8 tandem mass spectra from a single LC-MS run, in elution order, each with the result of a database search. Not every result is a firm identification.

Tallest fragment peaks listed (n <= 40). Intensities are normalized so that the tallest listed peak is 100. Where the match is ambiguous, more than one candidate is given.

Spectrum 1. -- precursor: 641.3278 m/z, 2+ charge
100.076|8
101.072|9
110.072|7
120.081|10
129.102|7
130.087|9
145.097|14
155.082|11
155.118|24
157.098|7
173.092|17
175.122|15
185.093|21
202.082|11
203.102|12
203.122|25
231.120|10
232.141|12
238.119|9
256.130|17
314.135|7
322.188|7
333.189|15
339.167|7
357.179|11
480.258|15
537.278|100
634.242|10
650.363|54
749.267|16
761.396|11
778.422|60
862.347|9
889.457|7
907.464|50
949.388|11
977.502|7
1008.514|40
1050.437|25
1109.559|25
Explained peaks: 175.12 -> y1 +R; 232.14 -> y2 +G; 333.19 -> y3 +T; 480.26 -> y4 +F; 537.28 -> y5 +G; 650.36 -> y6 +L; 778.42 -> y7 +Q; 907.46 -> y8 +E; 1008.51 -> y9 +T; 1109.56 -> y10 +T; 173.09 -> b2 +AT; 761.40 -> y7-NH3; 889.46 -> y8-H2O; 155.08 -> b2-H2O; 256.13 -> b3-H2O; 357.18 -> b4-H2O; 145.10 -> a2; 185.09 -> TT-H2O internal; 203.10 -> TT internal; 101.07 -> immonium Q; 120.08 -> immonium F
Suggested sequence: ATTTEQLGFTGR (confidence 99%)
Monoisotopic mass: 1280.6361 Da | Neutral mass: 1280.641 Da

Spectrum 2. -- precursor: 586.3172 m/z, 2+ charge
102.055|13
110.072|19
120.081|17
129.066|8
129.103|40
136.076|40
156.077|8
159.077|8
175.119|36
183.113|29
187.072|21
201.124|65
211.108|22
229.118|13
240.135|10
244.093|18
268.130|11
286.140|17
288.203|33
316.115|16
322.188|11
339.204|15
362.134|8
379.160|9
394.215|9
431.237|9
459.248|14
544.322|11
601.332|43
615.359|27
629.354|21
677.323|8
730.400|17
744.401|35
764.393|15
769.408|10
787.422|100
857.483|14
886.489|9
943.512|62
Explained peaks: 175.12 -> y1 +R; 322.19 -> y2 +F; 459.25 -> y3 +H; 629.35 -> y5 +GL; 730.40 -> y6 +T; 787.42 -> y7 +G; 394.22 -> y7 2+; 886.49 -> y8 +V; 943.51 -> y9 +G; 229.12 -> b2 +EV; 286.14 -> b3 +G; 769.41 -> y7-H2O; 211.11 -> b2-H2O; 268.13 -> b3-H2O; 102.06 -> a1; 201.12 -> a2; 159.08 -> GT internal; 110.07 -> immonium H; 120.08 -> immonium F
Suggested sequence: EVGVGTGLHFR (confidence 99%)
Monoisotopic mass: 1170.6146 Da | Neutral mass: 1170.620 Da

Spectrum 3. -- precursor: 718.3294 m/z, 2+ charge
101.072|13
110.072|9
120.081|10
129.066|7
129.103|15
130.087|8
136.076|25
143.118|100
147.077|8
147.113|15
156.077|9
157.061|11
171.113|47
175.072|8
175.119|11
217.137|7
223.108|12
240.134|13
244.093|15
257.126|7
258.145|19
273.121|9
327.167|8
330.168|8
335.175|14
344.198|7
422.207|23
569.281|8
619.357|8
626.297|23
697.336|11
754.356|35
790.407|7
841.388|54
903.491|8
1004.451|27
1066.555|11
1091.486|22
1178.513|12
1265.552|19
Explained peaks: 147.11 -> y1 +K; 335.18 -> y3 +GM; 422.21 -> y4 +S; 569.28 -> y5 +F; 626.30 -> y6 +G; 697.34 -> y7 +A; 754.36 -> y8 +G; 841.39 -> y9 +S; 1004.45 -> y10 +Y; 1091.49 -> y11 +S; 1178.51 -> y12 +S; 1265.55 -> y13 +S; 171.11 -> b2 +GI; 258.15 -> b3 +S; 129.10 -> y1-H2O; 130.09 -> y1-NH3; 240.13 -> b3-H2O; 327.17 -> b4-H2O; 143.12 -> a2; 101.07 -> GA-CO internal; 129.07 -> GA internal; 147.08 -> SS-CO internal; 157.06 -> SS-H2O internal; 175.07 -> SS internal; 273.12 -> SGAG internal; 120.08 -> immonium F; 136.08 -> immonium Y
Suggested sequence: GISSSYSGAGFSGMK (confidence 99%)
Monoisotopic mass: 1434.6449 Da | Neutral mass: 1434.644 Da

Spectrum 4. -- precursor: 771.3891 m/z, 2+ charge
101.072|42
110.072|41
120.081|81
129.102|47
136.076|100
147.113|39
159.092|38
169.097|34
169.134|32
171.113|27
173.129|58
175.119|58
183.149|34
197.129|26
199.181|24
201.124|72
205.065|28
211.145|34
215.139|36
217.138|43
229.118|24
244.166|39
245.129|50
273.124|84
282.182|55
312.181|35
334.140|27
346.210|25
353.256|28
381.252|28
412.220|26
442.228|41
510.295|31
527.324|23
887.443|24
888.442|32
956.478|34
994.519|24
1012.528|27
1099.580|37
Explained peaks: 175.12 -> y1 +R; 312.18 -> y2 +H; 956.48 -> y7; 101.07 -> immonium Q; 110.07 -> immonium H; 159.09 -> immonium W
Suggested sequence: TEQNIIVWMDHR (confidence 55%) or SSGPQNAPKKNEER (confidence 10%)
Neutral mass: 1540.764 Da

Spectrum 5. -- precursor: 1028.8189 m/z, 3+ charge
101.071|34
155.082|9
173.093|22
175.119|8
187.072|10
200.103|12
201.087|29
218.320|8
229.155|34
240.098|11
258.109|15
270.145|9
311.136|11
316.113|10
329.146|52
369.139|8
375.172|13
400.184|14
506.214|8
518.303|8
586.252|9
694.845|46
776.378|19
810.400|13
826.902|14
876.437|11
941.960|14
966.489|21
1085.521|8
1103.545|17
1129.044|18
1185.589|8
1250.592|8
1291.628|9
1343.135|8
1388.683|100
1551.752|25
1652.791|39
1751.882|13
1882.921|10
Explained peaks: 175.12 -> y1 +R; 518.30 -> y4 +ETI; 810.40 -> y6 +YE; 966.49 -> y8 +GV; 1103.55 -> y9 +H; 1291.63 -> y11 +ST; 1388.68 -> y12 +P; 694.85 -> y12 2+; 1551.75 -> y13 +Y; 776.38 -> y13 2+; 1652.79 -> y14 +T; 826.90 -> y14 2+; 1751.88 -> y15 +V; 876.44 -> y15 2+; 1882.92 -> y16 +M; 941.96 -> y16 2+; 1085.52 -> y18 2+ +C(pam)I; 1129.04 -> y19 2+ +S; 1185.59 -> y20 2+ +L; 1343.14 -> y23 2+ +GEE; 201.09 -> b2 +AE; 329.15 -> b3 +Q; 400.18 -> b4 +A; 586.25 -> b6 +GE; 311.14 -> b3-H2O; 173.09 -> a2; 187.07 -> GE internal; 200.10 -> QA internal; 240.10 -> EQ-H2O internal; 258.11 -> EQ internal; 316.11 -> GEE internal; 375.17 -> LSC(pam) internal; 506.21 -> SC(pam)IM internal; 101.07 -> immonium Q
Suggested sequence: AEQAGEELSC(pam)IMVTYPSTHGVYEETIR (confidence 99%)
Monoisotopic mass: 3083.4216 Da | Neutral mass: 3083.435 Da

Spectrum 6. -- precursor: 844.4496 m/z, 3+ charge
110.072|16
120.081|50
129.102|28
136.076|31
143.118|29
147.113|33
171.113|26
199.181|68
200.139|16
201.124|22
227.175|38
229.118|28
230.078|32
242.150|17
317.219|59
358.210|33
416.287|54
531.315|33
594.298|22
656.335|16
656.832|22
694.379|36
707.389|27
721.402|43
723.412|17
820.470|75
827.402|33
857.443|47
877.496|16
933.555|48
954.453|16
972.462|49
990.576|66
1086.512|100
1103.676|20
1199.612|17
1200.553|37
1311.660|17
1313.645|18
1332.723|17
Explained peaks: 147.11 -> y1 +K; 317.22 -> y3 +GL; 416.29 -> y4 +V; 531.32 -> y5 +D; 694.38 -> y6 +Y; 857.44 -> y7 +Y; 972.46 -> y8 +D; 1086.51 -> y9 +N; 1313.65 -> y11 +NL; 227.18 -> b2 +LL; 721.40 -> b7; 820.47 -> b8 +V; 933.56 -> b9 +I; 990.58 -> b10 +G; 1332.72 -> b13 +IDN; 723.41 -> b14 2+ +L; 129.10 -> y1-H2O; 954.45 -> y8-H2O; 199.18 -> a2; 143.12 -> IG-CO internal; 171.11 -> IG internal; 201.12 -> ID-CO internal; 229.12 -> ID internal; 230.08 -> DN internal; 110.07 -> immonium H; 136.08 -> immonium Y
Suggested sequence: LLTAGHQVIGIDNLNDYYDVGLK (confidence 90%)
Monoisotopic mass: 2530.3068 Da | Neutral mass: 2530.327 Da

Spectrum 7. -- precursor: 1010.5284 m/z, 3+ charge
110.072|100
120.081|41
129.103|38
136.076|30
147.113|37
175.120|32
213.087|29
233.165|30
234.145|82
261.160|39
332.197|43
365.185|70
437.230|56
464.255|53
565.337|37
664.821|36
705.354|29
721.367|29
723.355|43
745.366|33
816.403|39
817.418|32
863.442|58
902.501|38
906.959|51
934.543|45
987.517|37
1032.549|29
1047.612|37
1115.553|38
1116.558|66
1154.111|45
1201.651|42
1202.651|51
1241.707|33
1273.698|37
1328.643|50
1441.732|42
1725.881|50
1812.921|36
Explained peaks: 175.12 -> y1 +R; 934.54 -> y8; 1047.61 -> y9 +L; 1241.71 -> y11 +GH; 1725.88 -> y15; 863.44 -> y15 2+; 1812.92 -> y16 +S; 906.96 -> y16 2+; 1154.11 -> y21 2+; 437.23 -> b3 +LWH; 723.36 -> b6 +NAT; 705.35 -> b6-H2O; 110.07 -> immonium H; 120.08 -> immonium F
Suggested sequence: LWHNATPINAVSPEEEGHLDLFVLTAR (confidence 90%)
Monoisotopic mass: 3028.5407 Da | Neutral mass: 3028.563 Da
Probable co-eluting peptide: LFAFEHAGIEPDIIVMSK/2 at m/z 1009.03, with 147.11 -> y1; 234.15 -> y2; 261.16 -> b2; 332.20 -> b3; 365.19 -> y3; 464.26 -> y4; 745.37 -> b6; 816.40 -> b7; 902.50 -> y8; 1115.55 -> b10; 1201.65 -> y11

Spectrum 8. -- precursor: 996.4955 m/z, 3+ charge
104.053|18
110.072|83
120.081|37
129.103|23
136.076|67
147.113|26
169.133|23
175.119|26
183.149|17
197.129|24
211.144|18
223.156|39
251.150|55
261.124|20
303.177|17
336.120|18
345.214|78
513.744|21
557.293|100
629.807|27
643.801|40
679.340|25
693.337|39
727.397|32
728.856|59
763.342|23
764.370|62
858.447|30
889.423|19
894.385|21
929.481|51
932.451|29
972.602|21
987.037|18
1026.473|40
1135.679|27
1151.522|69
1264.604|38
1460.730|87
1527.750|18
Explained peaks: 175.12 -> y1 +R; 303.18 -> y2 +Q; 763.34 -> y6; 894.39 -> y7 +M; 1151.52 -> y10 +GVT; 1264.60 -> y11 +L; 1460.73 -> y13 +PV; 251.15 -> b2 +HL; 889.42 -> b7; 1026.47 -> b8 +H; 513.74 -> b8 2+; 643.80 -> b10 2+ +PY; 693.34 -> b11 2+ +V; 728.86 -> b12 2+ +A; 1527.75 -> b13 +A; 764.37 -> b13 2+; 223.16 -> a2; 169.13 -> PV-CO internal; 197.13 -> PV internal; 261.12 -> PY internal; 104.05 -> immonium M; 110.07 -> immonium H; 120.08 -> immonium F; 136.08 -> immonium Y
Suggested sequence: HLEFFNTHPYVAAPVLGVTMAMEEQR (confidence 99%)
Monoisotopic mass: 2986.4470 Da | Neutral mass: 2986.465 Da

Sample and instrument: Peptides were generated by digestion with trypsin. Acquisition instrument: Q Exactive.